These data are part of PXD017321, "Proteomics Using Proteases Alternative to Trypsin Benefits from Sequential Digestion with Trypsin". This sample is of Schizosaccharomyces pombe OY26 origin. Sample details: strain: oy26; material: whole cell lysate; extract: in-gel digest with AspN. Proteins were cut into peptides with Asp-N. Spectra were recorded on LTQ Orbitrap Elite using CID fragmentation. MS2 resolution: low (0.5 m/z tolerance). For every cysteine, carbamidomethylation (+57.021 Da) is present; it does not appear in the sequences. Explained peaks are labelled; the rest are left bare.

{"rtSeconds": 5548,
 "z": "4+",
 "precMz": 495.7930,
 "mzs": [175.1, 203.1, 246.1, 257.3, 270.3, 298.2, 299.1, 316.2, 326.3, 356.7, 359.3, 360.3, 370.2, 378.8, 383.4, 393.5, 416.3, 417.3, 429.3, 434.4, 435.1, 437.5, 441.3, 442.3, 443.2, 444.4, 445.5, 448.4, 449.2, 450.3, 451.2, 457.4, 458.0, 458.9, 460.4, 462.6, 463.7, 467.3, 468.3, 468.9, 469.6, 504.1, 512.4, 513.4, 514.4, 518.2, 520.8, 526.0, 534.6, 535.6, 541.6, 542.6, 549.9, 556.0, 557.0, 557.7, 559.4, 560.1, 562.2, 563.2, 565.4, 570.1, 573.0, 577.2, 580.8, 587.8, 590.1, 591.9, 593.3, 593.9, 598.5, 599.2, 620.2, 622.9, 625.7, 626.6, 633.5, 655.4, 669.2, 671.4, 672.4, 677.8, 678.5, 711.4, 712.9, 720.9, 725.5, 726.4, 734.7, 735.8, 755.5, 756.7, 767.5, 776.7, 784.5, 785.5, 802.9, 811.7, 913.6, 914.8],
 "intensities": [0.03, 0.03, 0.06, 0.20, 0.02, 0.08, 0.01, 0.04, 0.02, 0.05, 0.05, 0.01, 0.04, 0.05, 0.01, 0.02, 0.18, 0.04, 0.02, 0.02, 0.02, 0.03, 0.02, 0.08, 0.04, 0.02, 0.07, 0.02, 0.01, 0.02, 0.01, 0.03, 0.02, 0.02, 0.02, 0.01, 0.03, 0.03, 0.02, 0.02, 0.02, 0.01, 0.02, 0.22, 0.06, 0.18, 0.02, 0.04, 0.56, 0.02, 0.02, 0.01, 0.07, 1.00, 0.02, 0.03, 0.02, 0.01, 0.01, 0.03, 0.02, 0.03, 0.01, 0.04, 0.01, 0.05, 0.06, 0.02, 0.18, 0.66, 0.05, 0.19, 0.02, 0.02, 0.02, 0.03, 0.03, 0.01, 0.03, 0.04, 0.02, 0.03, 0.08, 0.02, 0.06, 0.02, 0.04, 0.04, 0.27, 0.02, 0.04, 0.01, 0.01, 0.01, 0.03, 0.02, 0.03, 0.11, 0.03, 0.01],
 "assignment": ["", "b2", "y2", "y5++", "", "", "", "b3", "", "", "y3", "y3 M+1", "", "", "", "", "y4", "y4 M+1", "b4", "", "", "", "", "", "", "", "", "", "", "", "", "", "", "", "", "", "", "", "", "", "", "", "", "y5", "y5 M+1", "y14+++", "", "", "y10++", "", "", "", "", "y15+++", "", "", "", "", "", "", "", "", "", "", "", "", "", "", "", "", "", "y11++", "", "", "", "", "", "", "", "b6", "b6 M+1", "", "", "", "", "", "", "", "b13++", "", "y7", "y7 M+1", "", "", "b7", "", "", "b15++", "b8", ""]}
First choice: DSIIKNIEIAKELPGIAR
P(correct): 0.99
Also possible: none found
Mods: none | Theoretical neutral mass: 1979.1415 Da | Intensity explained: 53% | Bonds covered: 11 of 17 | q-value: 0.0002 | Source protein: Signal recognition particle subunit srp68 (srp68, O74436) | Observed mass: 1979.143 Da